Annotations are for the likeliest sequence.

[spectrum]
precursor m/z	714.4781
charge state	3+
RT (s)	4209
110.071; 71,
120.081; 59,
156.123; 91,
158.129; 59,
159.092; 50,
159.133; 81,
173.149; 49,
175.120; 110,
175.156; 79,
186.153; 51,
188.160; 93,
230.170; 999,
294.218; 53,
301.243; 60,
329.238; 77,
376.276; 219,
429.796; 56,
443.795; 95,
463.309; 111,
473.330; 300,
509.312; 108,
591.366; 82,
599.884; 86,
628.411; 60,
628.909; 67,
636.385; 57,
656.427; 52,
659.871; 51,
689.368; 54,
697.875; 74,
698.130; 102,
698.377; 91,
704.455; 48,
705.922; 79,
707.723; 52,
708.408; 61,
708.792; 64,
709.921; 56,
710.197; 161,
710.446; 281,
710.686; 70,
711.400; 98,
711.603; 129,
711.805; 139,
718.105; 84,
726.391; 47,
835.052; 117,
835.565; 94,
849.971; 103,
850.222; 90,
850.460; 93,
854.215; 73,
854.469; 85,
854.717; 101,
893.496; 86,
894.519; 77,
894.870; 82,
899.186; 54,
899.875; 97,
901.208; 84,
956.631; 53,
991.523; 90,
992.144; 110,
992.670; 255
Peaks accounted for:
- 376.28: y1
- 473.33: y2
- 329.24: b1
- 599.88: b7++
- 656.43: b8++
- 835.05: b9++
- 591.37: b7-NH3++
- 301.24: a1
- 230.17: tag ion
Top hit: (tmt)-VVK(tmt)EVANLK(tmt)PK(tmt) [99%]
Elemental formula: C88[13C]16H181N19[15N]4O23 | Precursor error: +0.3 ppm | Intensity explained: 29% | Bond coverage: 5 of 10 | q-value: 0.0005 | Measured neutral mass: 2140.412 Da | Residues the ladder does not order: V2-N7

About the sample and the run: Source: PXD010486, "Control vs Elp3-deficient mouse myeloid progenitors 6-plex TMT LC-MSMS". In terms of species, the sample is from Mus musculus. Recorded for this sample: material: bone marrow myeloid progenitor cells (Lineage- Sca1- Kit+); genotypes mixed: control (Elp3 floxed) and Elp3-deficient (Elp3 floxed vav-iCre), 3 each. Proteolytic enzyme: trypsin. Data acquired on Q Exactive.